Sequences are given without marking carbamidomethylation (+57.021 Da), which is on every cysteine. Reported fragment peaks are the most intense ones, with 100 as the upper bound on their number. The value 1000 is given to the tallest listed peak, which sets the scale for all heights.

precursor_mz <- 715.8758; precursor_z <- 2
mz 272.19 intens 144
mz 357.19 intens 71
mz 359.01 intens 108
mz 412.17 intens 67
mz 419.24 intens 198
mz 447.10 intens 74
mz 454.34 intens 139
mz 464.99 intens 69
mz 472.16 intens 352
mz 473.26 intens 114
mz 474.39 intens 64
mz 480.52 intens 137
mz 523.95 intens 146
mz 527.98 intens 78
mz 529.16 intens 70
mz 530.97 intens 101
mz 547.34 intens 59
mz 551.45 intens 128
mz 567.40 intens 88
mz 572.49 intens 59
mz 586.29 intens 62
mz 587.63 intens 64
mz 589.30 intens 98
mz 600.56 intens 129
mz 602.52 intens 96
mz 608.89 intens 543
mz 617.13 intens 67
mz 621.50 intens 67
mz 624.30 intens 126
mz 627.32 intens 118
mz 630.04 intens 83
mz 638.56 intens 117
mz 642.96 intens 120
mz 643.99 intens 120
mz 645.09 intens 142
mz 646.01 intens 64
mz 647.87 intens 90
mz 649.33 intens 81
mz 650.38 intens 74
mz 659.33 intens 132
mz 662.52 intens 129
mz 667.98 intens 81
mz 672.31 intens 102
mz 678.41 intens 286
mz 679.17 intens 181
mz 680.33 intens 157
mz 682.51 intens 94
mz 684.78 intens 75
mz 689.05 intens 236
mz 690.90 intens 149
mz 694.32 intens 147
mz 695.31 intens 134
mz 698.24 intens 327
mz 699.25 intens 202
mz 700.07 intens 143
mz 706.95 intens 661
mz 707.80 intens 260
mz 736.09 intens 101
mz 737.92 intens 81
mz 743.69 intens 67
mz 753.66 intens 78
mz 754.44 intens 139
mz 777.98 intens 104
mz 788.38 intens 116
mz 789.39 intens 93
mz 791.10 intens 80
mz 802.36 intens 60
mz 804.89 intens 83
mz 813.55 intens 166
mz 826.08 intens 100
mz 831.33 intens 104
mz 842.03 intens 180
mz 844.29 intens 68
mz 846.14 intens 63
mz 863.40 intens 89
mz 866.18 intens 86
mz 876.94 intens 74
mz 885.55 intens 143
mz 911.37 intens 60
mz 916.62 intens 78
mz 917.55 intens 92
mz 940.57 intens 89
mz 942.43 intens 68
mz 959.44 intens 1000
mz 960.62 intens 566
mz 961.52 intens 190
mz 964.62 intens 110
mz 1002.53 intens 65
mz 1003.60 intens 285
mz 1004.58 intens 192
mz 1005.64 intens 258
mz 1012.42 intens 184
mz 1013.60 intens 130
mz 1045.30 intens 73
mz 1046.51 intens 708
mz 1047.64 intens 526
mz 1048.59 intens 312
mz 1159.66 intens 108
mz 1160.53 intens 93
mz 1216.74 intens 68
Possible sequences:
#1 DVGLSPAIMGAFPR - 0.99
Modified residues: none; Formula: C64H103N17O18S; Theoretical neutral mass: 1429.7388 Da; Explained intensity: 39%; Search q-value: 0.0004; Protein match: Ubiquinone biosynthesis protein (KP509_02G031200, A0A8T2V816); Location: 131-144; Protein's organism: Ceratopteris richardii; Precursor neutral mass: 1429.737 Da; Residues the ladder does not order: D1-V2, P6-I8, G10-A11, F12-R14
Fragment matches: {"272.19": "y2 or b3", "357.19": "a4", "419.24": "y3", "472.16": "b5", "473.26": "b5 isotope", "523.95": "y10²⁺", "547.34": "y5", "608.89": "y12²⁺", "678.41": "y6", "706.95": "p-H2O²⁺", "942.43": "y9-NH3", "959.44": "y9", "960.62": "y9 isotope", "1012.42": "b11", "1013.60": "b11 isotope", "1046.51": "y10", "1047.64": "y10 isotope", "1159.66": "y11", "1160.53": "y11 isotope", "1216.74": "y12"}

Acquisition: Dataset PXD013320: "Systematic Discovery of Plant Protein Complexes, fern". Organism(s): Ceratopteris richardii. Recorded for this sample: run type: fraction series; material: frond extract; extract: native extract, size exclusion chromatography. Proteolysis: trypsin. Instrument | Orbitrap Fusion. Fragment m/z values are accurate only to about 0.5.